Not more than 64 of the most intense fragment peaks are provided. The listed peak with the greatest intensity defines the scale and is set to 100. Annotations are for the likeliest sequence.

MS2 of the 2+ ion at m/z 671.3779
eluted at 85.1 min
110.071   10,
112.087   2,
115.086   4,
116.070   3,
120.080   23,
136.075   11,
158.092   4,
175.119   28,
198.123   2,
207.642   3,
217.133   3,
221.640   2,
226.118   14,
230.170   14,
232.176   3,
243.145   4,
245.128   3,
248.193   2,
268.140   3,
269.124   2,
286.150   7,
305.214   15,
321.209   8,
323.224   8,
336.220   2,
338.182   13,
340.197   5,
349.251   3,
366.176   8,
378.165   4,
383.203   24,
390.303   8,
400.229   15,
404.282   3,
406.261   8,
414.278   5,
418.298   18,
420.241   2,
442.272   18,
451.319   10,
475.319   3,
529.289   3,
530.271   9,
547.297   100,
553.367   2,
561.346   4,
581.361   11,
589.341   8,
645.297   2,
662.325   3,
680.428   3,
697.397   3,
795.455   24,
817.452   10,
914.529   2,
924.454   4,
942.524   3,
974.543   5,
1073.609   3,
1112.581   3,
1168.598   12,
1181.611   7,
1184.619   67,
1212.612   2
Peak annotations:
- 547.297: y4
- 175.119: y1
- 795.455: b4
- 383.203: y3-17
- 120.080: imm F
- 418.298: b1
- 305.214: tag ion
- 400.229: y3
- 226.118: internal PQ
- 136.075: imm Y
- 581.361: b2
- 530.271: y4-17
- 390.303: a1
- 286.150: y2-17
- 378.165: internal YVD
- 924.454: y7
- 158.092: y1-17
- 942.524: b5
- 680.428: b3
- 529.289: y4-18
- 217.133: internal FP-28
- 245.128: internal FP
- 662.325: y5
- 198.123: internal PQ-28
- 553.367: a2
- 645.297: y5-17
- 112.087: imm R-17
- 914.529: a5
Best match: [TMTpro]-LYVDFPQR, 99%
Calculated monoisotopic mass: 1340.7413 Da | Error: -0.1 ppm | Bond coverage: 6 of 7 | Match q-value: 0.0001 | Protein's organism: Mus musculus | Residues whose order the peaks leave open: P6-Q7

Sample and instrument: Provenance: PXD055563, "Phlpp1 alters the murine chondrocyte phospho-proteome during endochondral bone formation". The sample originates from Mus musculus. Recorded for this sample: material: chondrocytes; extract: total protein (unenriched); fraction: 10. Protein cleavage by trypsin. MS/MS acquired on Orbitrap Fusion Lumos.